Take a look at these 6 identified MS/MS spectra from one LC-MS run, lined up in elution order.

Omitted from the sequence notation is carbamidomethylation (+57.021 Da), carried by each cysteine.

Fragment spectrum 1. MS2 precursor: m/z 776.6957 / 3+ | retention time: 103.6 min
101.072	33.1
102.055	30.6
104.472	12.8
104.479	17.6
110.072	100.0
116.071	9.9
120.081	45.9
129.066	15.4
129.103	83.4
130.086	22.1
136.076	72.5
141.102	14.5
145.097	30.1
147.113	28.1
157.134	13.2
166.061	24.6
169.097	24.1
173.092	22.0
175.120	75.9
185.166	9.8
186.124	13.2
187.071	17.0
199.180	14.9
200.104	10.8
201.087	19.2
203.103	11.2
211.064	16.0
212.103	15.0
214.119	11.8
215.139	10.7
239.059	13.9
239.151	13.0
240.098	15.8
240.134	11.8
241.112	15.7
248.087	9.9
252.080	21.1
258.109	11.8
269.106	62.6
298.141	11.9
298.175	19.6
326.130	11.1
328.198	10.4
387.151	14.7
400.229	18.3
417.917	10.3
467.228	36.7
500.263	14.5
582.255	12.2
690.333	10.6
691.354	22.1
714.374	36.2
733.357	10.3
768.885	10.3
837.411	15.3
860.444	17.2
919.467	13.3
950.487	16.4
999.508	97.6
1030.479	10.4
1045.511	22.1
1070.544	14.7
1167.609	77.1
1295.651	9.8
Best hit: MHGDVDHASEAVLIRDDYER (90%)
Bonds covered: 8 of 19 | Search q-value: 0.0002 | Protein's organism: Bordetella bronchiseptica | Neutral mass: 2327.065 Da | Residues whose order the peaks leave open: M1-H2, D4-D6, S9-D16, Y18-E19
Peaks accounted for: 175.12 (y1+ +R); 467.23 (y3+ +YE); 582.26 (y4+ +D); 733.36 (y12++); 768.89 (y13++ +A); 837.41 (y14++ +H); 1030.48 (y18++); 269.11 (b2+ +MH); 326.13 (b3+ +G); 241.11 (a2+); 387.15 (internal GDVD); 102.06 (imm. E); 110.07 (imm. H); 136.08 (imm. Y)

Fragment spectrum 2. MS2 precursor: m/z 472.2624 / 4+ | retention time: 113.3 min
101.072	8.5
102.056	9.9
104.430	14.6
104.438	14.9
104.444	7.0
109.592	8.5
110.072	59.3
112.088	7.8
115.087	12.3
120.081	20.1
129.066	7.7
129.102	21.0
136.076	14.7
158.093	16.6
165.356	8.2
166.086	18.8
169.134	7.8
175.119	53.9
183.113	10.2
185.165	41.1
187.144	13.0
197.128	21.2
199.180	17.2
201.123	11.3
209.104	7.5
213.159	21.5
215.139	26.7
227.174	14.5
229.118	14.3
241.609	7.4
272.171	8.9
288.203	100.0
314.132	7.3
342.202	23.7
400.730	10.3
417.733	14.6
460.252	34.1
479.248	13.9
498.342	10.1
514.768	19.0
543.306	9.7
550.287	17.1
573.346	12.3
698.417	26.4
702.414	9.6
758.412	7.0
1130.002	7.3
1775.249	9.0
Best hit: LVAHAQAHEAALTLGDLR (90%)
Bonds covered: 7 of 17 | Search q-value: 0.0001 | Protein's organism: Bordetella bronchiseptica | Neutral mass: 1885.020 Da | Residues whose order the peaks leave open: L1-V2, A3-E9, L12-L14, G15-D16
Peaks accounted for: 175.12 (y1+ +R); 288.20 (y2+ +L); 460.25 (y4+ +GD); 213.16 (b2+ +LV); 479.25 (b9++); 514.77 (b10++ +A); 550.29 (b11++ +A); 158.09 (y1-NH3+); 185.17 (a2+); 187.14 (internal LT-CO); 197.13 (internal LT-H2O); 201.12 (internal DL-CO); 209.10 (internal AH); 215.14 (internal LT); 229.12 (internal DL); 101.07 (imm. Q); 102.06 (imm. E); 110.07 (imm. H); 112.09 (imm. R-NH3)

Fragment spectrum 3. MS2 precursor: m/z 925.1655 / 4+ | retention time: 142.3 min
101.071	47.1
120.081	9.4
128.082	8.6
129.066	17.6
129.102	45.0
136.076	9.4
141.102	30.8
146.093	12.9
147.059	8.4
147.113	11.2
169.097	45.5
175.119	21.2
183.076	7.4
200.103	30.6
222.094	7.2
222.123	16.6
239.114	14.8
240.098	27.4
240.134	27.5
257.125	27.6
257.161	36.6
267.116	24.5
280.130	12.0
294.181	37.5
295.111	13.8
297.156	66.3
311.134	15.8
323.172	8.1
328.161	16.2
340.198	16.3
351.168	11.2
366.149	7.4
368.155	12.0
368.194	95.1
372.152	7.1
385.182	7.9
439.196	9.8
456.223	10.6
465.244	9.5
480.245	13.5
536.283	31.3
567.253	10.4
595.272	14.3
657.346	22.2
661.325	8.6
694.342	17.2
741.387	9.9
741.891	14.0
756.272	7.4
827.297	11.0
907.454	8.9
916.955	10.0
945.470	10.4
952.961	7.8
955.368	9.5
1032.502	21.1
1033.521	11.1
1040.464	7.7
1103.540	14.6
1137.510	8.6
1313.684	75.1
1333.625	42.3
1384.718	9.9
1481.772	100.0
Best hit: MYADM[Oxidation]QAQQQAQQQQAADNAKPVDDNVVDADFK (90%)
Bonds covered: 12 of 32 | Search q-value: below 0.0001 | Protein's organism: Bordetella bronchiseptica | Neutral mass: 3696.633 Da | Residues whose order the peaks leave open: M1-Y2, D4-Q6, A7-Q8, Q9-K21, P22-V23, N26-V27, A30-D31
Peaks accounted for: 147.11 (y1+ +K); 294.18 (y2+ +F); 480.25 (y4+ +AD); 595.27 (y5+ +D); 694.34 (y6+ +V); 907.45 (y8+ +NV); 1137.51 (y10+ +DD); 1333.63 (y12+ +PV); 295.11 (b2+ +MY); 366.15 (b3+ +A); 756.27 (b6+ +DM[Oxidation]Q); 955.37 (b8+ +AQ); 129.10 (y1-H2O+); 267.12 (a2+); 101.07 (imm. Q); 120.08 (imm. F); 136.08 (imm. Y)

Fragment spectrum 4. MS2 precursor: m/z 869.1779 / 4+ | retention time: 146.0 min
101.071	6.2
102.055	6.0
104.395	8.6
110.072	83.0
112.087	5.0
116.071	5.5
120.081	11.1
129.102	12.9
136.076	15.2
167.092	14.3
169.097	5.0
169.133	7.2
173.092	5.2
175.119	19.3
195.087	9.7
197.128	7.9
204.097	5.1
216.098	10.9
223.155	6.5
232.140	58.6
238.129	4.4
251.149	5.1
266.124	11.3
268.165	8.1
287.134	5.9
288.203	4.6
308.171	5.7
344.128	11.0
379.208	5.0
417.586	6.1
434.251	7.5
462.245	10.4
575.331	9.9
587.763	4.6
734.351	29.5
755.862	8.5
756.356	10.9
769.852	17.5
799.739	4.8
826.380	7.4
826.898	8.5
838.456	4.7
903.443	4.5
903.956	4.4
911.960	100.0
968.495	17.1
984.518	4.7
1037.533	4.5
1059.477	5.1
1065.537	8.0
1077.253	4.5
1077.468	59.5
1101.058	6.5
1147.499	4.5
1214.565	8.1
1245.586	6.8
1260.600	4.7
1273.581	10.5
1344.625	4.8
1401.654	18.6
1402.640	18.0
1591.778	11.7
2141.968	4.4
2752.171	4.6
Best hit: YRGEVEPMDPVAGHIPGALNRPNTENLQADGR (90%)
Bonds covered: 12 of 31 | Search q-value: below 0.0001 | Protein's organism: Bordetella bronchiseptica | Neutral mass: 3472.682 Da | Residues whose order the peaks leave open: Y1-E6, P7-D9, P16-G17, A18-R21, P22-D30
Peaks accounted for: 175.12 (y1+ +R); 232.14 (y2+ +G); 1214.57 (y11+); 911.96 (y17++); 968.50 (y18++ +I); 1065.54 (y20++ +GH); 1101.06 (y21++ +A); 799.74 (y23+++ +PV); 734.35 (b6+); 1077.47 (b9+ +PMD); 587.76 (b10++ +P); 1273.58 (b11+ +V); 1344.63 (b12+ +A); 1401.65 (b13+ +G); 769.85 (b14++ +H); 903.44 (b17++ +IPG); 756.36 (y7-NH3+); 1059.48 (b9-H2O+); 1245.59 (a11+); 167.09 (internal GH-CO); 169.13 (internal PV-CO); 195.09 (internal GH); 197.13 (internal PV); 216.10 (internal NT); 223.16 (internal HI-CO); 251.15 (internal HI); 266.12 (internal AGH); 268.17 (internal PVA); 308.17 (internal GHI); 344.13 (internal PMD); 379.21 (internal AGHI); 462.25 (internal PVAGH); 575.33 (internal PVAGHI); 101.07 (imm. Q); 102.06 (imm. E); 110.07 (imm. H); 112.09 (imm. R-NH3); 136.08 (imm. Y)

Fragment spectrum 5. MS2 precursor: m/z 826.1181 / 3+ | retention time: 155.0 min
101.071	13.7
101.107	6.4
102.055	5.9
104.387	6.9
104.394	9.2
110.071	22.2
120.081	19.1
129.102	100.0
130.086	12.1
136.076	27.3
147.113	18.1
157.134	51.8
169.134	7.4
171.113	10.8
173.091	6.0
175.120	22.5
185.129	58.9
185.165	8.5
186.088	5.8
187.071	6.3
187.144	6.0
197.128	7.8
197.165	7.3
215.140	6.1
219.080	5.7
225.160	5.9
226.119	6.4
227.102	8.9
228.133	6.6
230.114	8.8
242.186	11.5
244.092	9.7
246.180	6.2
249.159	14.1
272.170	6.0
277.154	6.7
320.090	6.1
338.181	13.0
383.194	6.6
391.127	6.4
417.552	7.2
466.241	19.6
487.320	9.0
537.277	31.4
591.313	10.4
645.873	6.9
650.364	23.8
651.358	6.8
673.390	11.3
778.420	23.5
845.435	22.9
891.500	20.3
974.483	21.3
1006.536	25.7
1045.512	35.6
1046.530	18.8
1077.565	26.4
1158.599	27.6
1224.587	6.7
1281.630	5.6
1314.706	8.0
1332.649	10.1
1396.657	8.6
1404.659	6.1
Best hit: KLYADKLTTQGVLAEGDADQLVK (99%)
Bonds covered: 11 of 22 | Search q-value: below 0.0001 | Protein's organism: Bordetella bronchiseptica | Neutral mass: 2475.332 Da | Residues whose order the peaks leave open: K1-L2, Y3-D5, K6-Q10, G11-V12, G16-D17, A18-D19, Q20-L21
Peaks accounted for: 147.11 (y1+ +K); 246.18 (y2+ +V); 487.32 (y4+ +QL); 673.39 (y6+ +AD); 845.44 (y8+ +GD); 974.48 (y9+ +E); 1045.51 (y10+ +A); 1158.60 (y11+ +L); 1314.71 (y13+ +GV); 242.19 (b2+ +KL); 591.31 (b5+ +YAD); 129.10 (y1-H2O+); 130.09 (y1-NH3+); 225.16 (b2-NH3+); 651.36 (b12-NH3++); 101.11 (a1+); 244.09 (internal GDA); 101.07 (imm. Q); 102.06 (imm. E); 136.08 (imm. Y)

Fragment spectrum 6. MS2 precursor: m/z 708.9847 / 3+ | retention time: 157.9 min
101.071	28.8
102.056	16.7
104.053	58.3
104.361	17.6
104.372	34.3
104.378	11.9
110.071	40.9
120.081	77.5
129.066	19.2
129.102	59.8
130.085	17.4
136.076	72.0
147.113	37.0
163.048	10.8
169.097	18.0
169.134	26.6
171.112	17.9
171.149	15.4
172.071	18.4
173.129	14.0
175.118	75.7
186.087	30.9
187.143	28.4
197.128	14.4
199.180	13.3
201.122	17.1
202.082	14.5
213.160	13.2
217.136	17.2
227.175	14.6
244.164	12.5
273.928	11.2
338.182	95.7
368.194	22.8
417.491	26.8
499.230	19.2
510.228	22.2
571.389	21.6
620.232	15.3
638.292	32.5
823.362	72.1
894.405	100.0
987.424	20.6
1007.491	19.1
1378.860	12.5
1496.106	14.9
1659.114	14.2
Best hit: TGTDNMPVGNMLAGQQGDYR (90%)
Bonds covered: 9 of 19 | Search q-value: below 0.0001 | Protein's organism: Bordetella bronchiseptica | Neutral mass: 2123.932 Da | Residues whose order the peaks leave open: T1-M6, P7-N10, G14-Q15, G17-D18
Peaks accounted for: 175.12 (y1+ +R); 338.18 (y2+ +Y); 510.23 (y4+ +GD); 638.29 (y5+ +Q); 823.36 (y7+ +GQ); 894.41 (y8+ +A); 1007.49 (y9+ +L); 620.23 (b6+); 987.42 (b10+); 129.07 (internal AG); 169.13 (internal PV-CO); 172.07 (internal GN); 186.09 (internal GQ); 197.13 (internal PV); 368.19 (internal PVGN); 499.23 (internal PVGNM); 101.07 (imm. Q); 104.05 (imm. M); 136.08 (imm. Y)

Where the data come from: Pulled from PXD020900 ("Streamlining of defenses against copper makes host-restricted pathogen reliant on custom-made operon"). Sample species: Bordetella bronchiseptica. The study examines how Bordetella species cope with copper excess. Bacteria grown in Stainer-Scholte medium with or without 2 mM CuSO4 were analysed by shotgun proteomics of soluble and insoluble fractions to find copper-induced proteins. Experimental condition: material: cells; medium: Stainer-Scholte medium. The sample was digested using trypsin. The experiment used Q Exactive as its mass spectrometer.